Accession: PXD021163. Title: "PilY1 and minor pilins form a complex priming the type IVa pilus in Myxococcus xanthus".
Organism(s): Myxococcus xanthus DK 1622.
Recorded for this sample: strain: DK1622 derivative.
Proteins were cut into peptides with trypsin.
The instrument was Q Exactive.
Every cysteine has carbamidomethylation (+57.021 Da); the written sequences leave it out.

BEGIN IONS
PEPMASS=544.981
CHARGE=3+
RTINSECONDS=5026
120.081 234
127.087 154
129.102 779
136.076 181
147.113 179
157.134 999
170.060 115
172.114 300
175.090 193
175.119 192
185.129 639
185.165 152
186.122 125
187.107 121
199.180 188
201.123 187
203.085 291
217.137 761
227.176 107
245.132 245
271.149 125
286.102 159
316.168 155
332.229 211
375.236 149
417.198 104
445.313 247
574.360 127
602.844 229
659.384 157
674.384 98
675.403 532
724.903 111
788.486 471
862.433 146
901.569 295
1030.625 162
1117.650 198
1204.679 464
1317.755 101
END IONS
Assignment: LAMLSSELLTELGKK
Match probability: 0.99
Runners-up: none
Modified residues: none
Chemical formula: C72H129N17O23S
Calculated monoisotopic mass: 1631.9168 Da
Bond coverage: 12 of 14
Observed mass: 1631.921 Da
Explained peaks: 129.102 is y1-H2O | 147.113 is y1 | 157.134 is a2 | 175.090 is internal-AM-CO | 185.129 is b2 | 186.122 is internal-GK | 199.180 is internal-LL-CO | 201.123 is internal-LS | 203.085 is internal-AM | 217.137 is internal-ML-CO | 227.176 is internal-LL | 245.132 is internal-ML | 316.168 is b3 | 332.229 is y3 | 417.198 is internal-LSSE | 445.313 is y4 | 574.360 is y5 | 602.844 is y11²⁺ | 659.384 is y12²⁺ | 675.403 is y6 | 724.903 is y13²⁺ | 788.486 is y7 | 901.569 is y8 | 1030.625 is y9 | 1117.650 is y10 | 1204.679 is y11 | 1317.755 is y12